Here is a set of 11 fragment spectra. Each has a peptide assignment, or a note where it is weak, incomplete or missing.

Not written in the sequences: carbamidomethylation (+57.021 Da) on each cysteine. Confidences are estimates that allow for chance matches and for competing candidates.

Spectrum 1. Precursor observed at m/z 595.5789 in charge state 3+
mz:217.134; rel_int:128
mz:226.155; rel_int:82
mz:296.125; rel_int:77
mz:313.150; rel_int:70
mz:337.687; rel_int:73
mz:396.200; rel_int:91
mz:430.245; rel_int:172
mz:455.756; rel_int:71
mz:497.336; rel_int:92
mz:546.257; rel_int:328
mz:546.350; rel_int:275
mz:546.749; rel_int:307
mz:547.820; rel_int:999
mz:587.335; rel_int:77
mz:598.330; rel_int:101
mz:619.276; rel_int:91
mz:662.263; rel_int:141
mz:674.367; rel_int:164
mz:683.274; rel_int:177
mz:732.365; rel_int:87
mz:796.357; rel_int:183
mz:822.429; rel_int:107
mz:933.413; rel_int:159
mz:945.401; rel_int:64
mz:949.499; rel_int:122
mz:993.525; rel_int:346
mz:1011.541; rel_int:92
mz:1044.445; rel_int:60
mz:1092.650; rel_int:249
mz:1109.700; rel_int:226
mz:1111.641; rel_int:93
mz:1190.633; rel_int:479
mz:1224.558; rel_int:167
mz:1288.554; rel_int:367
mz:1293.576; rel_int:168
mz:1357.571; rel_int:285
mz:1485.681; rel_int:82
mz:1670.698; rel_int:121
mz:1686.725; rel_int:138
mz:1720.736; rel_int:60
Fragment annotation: b3-NH3 at 313.15; y5-CH4SO at 619.28; y5 at 683.27; y6 at 796.36; y7 at 933.41; y8-H2O at 1044.45; y10-CH4SO at 1224.56; y10 at 1288.55; y11-H3PO4 at 1357.57; y12-H3PO4 at 1485.68
Proposed peptide: NSKS(ph)PEEHLEEM(ox)MK
Confidence in the match: uncertain
Other candidates: NSKS(ph)PEEHLEEMM(ox)K (uncertain); NS(ph)KSPEEHLEEM(ox)MK (outside chance)

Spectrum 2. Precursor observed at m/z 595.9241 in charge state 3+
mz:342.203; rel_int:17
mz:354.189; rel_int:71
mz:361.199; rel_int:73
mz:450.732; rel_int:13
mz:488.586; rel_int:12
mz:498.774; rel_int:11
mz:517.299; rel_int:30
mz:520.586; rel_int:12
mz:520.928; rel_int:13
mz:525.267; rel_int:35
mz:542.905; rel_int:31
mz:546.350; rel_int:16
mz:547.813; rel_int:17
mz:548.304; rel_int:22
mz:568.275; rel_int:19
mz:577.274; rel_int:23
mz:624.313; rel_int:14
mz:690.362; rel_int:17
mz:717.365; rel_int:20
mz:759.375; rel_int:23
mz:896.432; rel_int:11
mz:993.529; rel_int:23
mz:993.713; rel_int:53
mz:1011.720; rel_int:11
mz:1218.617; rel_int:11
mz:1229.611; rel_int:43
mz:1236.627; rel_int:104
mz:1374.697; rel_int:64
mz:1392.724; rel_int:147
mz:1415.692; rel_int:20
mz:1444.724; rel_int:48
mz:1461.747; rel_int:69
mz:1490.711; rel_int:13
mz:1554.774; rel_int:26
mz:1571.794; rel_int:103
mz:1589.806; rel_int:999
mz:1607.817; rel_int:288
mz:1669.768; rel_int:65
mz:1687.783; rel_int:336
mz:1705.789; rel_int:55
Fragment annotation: b4-H3PO4 at 354.19; y2 at 361.20; y4 at 577.27; y5 at 690.36; y6-H3PO4 at 759.38; y7-H3PO4 at 896.43; y10-H3PO4 at 1236.63
Proposed peptide: RGAS(ph)PSRHS(ph)ISEWR
Confidence in the match: favoured
Other candidates: RGAS(ph)PS(ph)RHSISEWR (outside chance)

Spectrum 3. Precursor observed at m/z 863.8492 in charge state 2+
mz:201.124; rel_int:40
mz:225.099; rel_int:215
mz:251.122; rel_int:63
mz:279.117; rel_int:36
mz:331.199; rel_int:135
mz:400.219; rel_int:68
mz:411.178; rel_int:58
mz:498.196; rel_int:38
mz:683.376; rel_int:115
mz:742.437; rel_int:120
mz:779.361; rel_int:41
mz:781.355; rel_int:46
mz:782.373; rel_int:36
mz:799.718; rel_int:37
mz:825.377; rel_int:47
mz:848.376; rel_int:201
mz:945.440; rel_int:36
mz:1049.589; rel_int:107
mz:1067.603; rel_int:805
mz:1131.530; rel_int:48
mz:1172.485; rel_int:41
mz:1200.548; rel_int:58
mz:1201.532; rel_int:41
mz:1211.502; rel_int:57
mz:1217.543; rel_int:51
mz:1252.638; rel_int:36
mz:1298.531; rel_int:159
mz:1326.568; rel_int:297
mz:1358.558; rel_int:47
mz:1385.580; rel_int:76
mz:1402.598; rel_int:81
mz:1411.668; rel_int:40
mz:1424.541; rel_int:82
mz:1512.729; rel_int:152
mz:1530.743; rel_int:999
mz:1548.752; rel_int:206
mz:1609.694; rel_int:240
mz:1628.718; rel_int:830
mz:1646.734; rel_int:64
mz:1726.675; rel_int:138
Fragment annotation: a2 at 251.12; b2 at 279.12; y3 at 331.20; y4-H3PO4 at 400.22; y4 at 498.20; y7-H3PO4 at 683.38; b6 at 779.36; y7 at 781.36; b7-H3PO4 at 848.38; b8-H3PO4 at 945.44; b10-H3PO4 at 1131.53; b10-H2O at 1211.50; b11-H3PO4 at 1298.53
Proposed peptide: FMEQSRS(ph)PSVS(ph)PSK
Confidence in the match: probable

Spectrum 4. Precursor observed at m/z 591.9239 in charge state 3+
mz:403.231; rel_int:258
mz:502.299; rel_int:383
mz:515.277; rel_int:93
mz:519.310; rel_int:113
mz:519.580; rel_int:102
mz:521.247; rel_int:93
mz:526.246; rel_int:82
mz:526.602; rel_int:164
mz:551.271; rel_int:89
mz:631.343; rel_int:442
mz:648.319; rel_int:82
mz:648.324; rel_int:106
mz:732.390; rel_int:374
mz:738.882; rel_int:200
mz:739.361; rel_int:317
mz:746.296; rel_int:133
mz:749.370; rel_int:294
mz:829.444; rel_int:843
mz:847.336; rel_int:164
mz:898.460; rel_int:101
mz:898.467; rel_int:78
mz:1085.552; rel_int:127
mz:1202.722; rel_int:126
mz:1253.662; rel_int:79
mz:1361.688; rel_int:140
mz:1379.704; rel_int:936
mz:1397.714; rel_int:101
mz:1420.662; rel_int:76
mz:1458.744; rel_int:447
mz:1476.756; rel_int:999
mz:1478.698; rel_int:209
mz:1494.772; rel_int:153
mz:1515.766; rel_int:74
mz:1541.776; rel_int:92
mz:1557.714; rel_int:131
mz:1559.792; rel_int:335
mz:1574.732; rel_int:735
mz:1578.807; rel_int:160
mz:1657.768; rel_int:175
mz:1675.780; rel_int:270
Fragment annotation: y3 at 403.23; y4 at 502.30; y5 at 631.34; y6 at 732.39; y7 at 829.44; y8-H3PO4 at 898.46; y11-H3PO4 at 1253.66; y13-H3PO4 at 1397.71; y12-H2O at 1420.66; y14-H3PO4 at 1494.77; y14-H2O at 1574.73
Proposed peptide: T(ph)PGSRQAS(ph)PTEVVER
Confidence in the match: probable
Other candidates: T(ph)PGS(ph)RQASPTEVVER (outside chance)

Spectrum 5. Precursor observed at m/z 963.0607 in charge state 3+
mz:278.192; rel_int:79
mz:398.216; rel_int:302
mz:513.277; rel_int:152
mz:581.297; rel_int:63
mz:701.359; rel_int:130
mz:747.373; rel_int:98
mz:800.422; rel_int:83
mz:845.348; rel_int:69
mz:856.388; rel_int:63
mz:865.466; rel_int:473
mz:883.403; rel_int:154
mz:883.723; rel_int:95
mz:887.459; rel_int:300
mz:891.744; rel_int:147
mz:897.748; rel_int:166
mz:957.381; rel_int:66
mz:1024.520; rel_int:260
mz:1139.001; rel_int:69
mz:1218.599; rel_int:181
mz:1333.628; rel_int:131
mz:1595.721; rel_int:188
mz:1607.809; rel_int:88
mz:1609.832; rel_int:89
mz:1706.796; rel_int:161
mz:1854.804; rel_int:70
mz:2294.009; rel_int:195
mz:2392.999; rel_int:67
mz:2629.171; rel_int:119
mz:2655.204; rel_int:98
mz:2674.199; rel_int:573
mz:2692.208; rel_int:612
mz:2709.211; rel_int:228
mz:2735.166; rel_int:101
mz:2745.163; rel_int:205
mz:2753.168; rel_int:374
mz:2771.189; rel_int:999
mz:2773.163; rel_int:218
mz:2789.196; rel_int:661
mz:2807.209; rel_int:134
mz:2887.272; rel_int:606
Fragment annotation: b4-H3PO4 at 398.22; y5 at 513.28; y11²⁺ at 581.30; y7 at 701.36; y8 at 800.42; y9 at 887.46; precursor-NH3³⁺ at 957.38; y10 at 1024.52; y12 at 1218.60; y13 at 1333.63; y15 at 1595.72; y18 at 1854.80; y23-H3PO4 at 2294.01
Proposed peptide: RATS(ph)PS(ph)SSVSGDFDDGHHSVSTPGPSR
Confidence in the match: outside chance
Other candidates: RATS(ph)PSSS(ph)VSGDFDDGHHSVSTPGPSR (outside chance); RATS(ph)PSS(ph)SVSGDFDDGHHSVSTPGPSR (outside chance); RATS(ph)PSSSVS(ph)GDFDDGHHSVSTPGPSR (outside chance)

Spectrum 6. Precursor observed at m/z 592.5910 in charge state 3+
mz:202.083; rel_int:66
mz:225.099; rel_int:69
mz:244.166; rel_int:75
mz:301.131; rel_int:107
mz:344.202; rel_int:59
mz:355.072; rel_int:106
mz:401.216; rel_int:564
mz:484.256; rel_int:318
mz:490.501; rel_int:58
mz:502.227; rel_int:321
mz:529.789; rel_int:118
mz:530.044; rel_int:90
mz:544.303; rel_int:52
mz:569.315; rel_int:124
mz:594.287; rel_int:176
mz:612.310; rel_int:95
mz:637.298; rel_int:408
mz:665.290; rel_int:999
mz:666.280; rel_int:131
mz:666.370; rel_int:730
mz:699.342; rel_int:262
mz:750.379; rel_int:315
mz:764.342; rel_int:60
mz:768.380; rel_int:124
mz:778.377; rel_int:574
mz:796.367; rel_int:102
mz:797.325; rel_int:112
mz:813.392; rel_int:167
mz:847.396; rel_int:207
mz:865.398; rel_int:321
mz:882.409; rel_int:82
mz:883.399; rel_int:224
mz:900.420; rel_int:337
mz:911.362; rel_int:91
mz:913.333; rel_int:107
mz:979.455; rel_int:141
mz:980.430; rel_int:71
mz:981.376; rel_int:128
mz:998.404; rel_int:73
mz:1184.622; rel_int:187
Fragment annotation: int(SN) at 202.08; y3 at 401.22; y4-H3PO4 at 484.26; b4 at 502.23; y5-H3PO4 at 612.31; a5 at 637.30; b5 at 665.29; y6-H3PO4 at 699.34; a6 at 750.38; b6 at 778.38; y6 at 797.33; y7-H3PO4 at 813.39; b7-H2O at 847.40; b7 at 865.40; y8-H3PO4 at 900.42; y7 at 911.36; b8 at 979.46; y8-NH3 at 981.38; y8 at 998.40
Proposed peptide: REESYLSNSQT(ph)PER
Confidence in the match: secure

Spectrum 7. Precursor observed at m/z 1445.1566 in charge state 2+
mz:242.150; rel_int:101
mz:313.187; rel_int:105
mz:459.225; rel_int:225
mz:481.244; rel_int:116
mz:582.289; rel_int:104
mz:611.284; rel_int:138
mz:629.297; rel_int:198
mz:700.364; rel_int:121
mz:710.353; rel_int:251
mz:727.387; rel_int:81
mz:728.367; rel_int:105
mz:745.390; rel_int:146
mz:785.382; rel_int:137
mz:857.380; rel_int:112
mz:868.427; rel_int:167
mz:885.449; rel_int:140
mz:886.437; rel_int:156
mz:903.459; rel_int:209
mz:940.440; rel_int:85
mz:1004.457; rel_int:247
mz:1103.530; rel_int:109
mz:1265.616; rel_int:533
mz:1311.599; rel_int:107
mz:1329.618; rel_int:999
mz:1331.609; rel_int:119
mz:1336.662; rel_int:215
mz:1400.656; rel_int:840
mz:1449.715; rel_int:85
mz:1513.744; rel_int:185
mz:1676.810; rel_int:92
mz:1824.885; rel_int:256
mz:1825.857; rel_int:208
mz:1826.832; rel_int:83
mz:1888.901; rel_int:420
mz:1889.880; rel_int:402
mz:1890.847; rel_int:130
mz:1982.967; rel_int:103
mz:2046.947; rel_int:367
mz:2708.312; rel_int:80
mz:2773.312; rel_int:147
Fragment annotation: b2 at 242.15; b3 at 313.19; b4-NH3 at 459.23; y4 at 481.24; y5 at 582.29; y6 at 710.35; b7-H3PO4 at 745.39; y7 at 857.38; b9-H3PO4 at 903.46; y8 at 1004.46; y9 at 1103.53; y11-CH4SO at 1265.62; y11-H2O at 1311.60; y11 at 1329.62; y12-CH4SO at 1336.66; y12 at 1400.66; y13 at 1513.74; y14 at 1676.81; y16-CH4SO at 1824.89; y16 at 1888.90; y18-CH4SO at 1982.97; y18 at 2046.95
Proposed peptide: QLAYS(ph)TVGTPDYIAPEVFM(ox)QTGYNK
Confidence in the match: favoured
Other candidates: QLAYST(ph)VGTPDYIAPEVFM(ox)QTGYNK (outside chance)

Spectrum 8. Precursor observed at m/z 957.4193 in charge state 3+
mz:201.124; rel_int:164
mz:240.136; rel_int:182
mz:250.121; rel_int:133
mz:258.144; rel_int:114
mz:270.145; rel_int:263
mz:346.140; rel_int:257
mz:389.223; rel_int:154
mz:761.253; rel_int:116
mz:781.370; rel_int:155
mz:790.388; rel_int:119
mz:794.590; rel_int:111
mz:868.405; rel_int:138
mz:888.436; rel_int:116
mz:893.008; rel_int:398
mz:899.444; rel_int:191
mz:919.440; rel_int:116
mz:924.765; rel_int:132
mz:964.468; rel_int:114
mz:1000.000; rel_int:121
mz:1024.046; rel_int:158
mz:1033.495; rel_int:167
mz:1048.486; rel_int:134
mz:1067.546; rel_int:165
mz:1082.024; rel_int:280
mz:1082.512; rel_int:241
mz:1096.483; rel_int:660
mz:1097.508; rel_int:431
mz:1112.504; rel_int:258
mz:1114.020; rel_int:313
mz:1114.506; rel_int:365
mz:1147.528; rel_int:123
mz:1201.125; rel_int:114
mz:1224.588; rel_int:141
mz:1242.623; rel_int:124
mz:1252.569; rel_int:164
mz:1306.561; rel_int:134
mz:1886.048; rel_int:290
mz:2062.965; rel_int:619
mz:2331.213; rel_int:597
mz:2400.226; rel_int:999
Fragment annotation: b2 at 201.12; b3-H3PO4 at 270.15; y6 at 781.37; y7 at 868.41; precursor-H3PO4³⁺ at 924.77; y18-CH4SO²⁺ at 1082.02; y9 at 1096.48; y18²⁺ at 1114.02; y10 at 1224.59; b11-H3PO4 at 1306.56; y17-NH3 at 2062.97
Proposed peptide: SLS(ph)FEM(ox)QQDELIEKPMSPM(ox)QYAR
Confidence in the match: favoured
Other candidates: S(ph)LSFEM(ox)QQDELIEKPMSPM(ox)QYAR (outside chance)

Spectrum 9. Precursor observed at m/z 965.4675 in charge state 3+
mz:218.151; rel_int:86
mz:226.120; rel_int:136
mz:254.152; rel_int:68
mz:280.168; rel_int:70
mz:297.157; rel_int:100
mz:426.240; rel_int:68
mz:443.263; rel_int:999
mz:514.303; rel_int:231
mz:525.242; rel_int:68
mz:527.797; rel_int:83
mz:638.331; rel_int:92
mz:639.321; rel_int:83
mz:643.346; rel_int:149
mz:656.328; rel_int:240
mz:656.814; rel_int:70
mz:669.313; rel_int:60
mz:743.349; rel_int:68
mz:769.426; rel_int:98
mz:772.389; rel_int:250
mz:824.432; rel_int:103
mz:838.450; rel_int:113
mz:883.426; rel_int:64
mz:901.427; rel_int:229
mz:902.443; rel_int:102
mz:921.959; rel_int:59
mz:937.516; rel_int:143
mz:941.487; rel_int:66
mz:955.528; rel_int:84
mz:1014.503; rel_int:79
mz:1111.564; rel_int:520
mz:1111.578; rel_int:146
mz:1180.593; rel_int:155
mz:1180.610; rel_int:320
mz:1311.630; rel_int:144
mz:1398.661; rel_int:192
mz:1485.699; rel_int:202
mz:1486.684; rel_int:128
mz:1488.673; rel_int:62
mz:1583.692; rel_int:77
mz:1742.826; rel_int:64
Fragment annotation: y2 at 218.15; int(PQ) at 226.12; b3-H2O at 254.15; int(APQ) at 297.16; y4-NH3 at 426.24; y4 at 443.26; y5 at 514.30; b7-H2O at 638.33; b7-NH3 at 639.32; y6 at 643.35; b7 at 656.33; int(PLEEEA) at 669.31; y14-H3PO4²⁺ at 743.35; b8 at 769.43; y7 at 772.39; b9-H2O at 838.45; y8-H2O at 883.43; y8 at 901.43; b10-H2O at 937.52; b10 at 955.53; y9 at 1014.50; y10 at 1111.56; y11-H3PO4 at 1180.59; y12-H3PO4 at 1311.63; y13-H3PO4 at 1398.66; y14-H3PO4 at 1485.70; y14 at 1583.69; y17-H3PO4 at 1742.83
Proposed peptide: LSAQGQAISVVGSLSSMS(ph)PLEEEAPQAK
Confidence in the match: secure

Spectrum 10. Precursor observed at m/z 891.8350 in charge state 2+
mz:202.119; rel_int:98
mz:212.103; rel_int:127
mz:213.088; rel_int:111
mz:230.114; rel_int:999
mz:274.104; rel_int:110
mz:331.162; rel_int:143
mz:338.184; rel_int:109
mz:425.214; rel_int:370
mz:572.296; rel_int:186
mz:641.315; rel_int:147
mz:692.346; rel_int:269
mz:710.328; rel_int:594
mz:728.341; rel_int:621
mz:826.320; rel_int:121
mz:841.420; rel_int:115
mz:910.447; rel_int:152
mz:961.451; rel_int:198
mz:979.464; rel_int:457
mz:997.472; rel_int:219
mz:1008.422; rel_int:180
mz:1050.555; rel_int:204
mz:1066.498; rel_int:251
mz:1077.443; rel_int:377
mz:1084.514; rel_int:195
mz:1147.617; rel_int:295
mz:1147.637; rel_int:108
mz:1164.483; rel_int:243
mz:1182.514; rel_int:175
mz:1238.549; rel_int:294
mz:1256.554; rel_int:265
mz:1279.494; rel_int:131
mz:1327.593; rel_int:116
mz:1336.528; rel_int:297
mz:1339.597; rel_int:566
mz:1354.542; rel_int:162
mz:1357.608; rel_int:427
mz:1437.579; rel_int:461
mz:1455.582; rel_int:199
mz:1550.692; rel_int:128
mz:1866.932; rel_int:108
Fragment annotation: a2 at 202.12; b2-H2O at 212.10; b2-NH3 at 213.09; b2 at 230.11; int(TGD) at 274.10; b3 at 331.16; y2 at 338.18; y3 at 425.21; y6-H3PO4 at 728.34; y6 at 826.32; y7-H3PO4 at 841.42; y8-H3PO4 at 1008.42; y12-H3PO4 at 1354.54; y13-H3PO4 at 1455.58
Proposed peptide: TQTGDSSS(ph)ISS(ph)FSYR
Confidence in the match: uncertain
Other candidates: TQTGDS(ph)SSISS(ph)FSYR (outside chance); TQTGDSSS(ph)ISSFS(ph)YR (outside chance); TQTGDSSS(ph)IS(ph)SFSYR (outside chance)

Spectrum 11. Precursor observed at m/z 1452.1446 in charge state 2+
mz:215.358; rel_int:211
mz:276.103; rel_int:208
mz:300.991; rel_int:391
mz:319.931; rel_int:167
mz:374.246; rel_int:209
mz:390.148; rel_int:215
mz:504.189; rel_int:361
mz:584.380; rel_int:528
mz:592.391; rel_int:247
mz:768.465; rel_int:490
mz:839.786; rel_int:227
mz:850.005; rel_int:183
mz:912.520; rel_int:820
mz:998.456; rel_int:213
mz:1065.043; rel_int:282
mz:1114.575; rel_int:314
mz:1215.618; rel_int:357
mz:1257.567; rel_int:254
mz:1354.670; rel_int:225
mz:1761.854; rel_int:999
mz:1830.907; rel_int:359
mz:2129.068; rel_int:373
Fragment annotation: b2 at 276.10; y4 at 374.25; b3 at 390.15; b4 at 504.19; y6 at 584.38; y8 at 768.47; y10 at 912.52; y12 at 1114.58; y13 at 1215.62; y25²⁺ at 1257.57; y18 at 1761.85; y19-H3PO4 at 1830.91
Proposed peptide: M(ox)QNNSSPSIS(ph)PNTSFTSDGSPSPLGGIK
Confidence in the match: uncertain
Other candidates: M(ox)QNNSS(ph)PSISPNTSFTSDGSPSPLGGIK (outside chance)

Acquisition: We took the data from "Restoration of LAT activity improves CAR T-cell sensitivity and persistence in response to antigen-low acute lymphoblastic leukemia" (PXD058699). Sample source (organism): Homo sapiens. Peptides were generated by digestion with trypsin. MS/MS acquired on Q Exactive HF-X. These are deconvoluted peaks, so an ion of higher charge, the precursor included, can appear at its 1+ m/z.